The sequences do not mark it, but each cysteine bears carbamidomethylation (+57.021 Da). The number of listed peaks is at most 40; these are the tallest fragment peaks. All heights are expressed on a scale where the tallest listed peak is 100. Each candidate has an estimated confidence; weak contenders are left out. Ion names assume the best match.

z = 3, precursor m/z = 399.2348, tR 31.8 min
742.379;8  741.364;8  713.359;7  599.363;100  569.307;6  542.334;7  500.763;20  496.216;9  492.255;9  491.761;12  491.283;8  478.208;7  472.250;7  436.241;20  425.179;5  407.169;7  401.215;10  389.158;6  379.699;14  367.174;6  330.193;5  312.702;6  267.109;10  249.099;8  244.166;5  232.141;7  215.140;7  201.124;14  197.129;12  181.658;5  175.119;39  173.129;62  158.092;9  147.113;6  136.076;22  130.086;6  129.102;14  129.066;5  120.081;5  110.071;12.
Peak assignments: 175.119 y1, 312.702 y5 2+, 491.283 y9 2+, 215.140 b2, 158.092 y1-NH3, 197.129 b2-H2O
Rank 1: LTSAQAPPVRR (0.90)
Modified residues: none; Chemical formula: C51H90N18O15; Mass error: -0.6 ppm; Intensity explained: 15%; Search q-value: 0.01; Source protein: ESX-5 secretion system protein EccC5 (eccC5, P9WNA5); Residues: 1115-1125

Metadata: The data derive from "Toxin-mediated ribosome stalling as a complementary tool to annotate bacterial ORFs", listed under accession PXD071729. Sample origin: Mycobacterium tuberculosis H37Rv. The digesting enzyme was trypsin. The instrument used was Orbitrap Eclipse.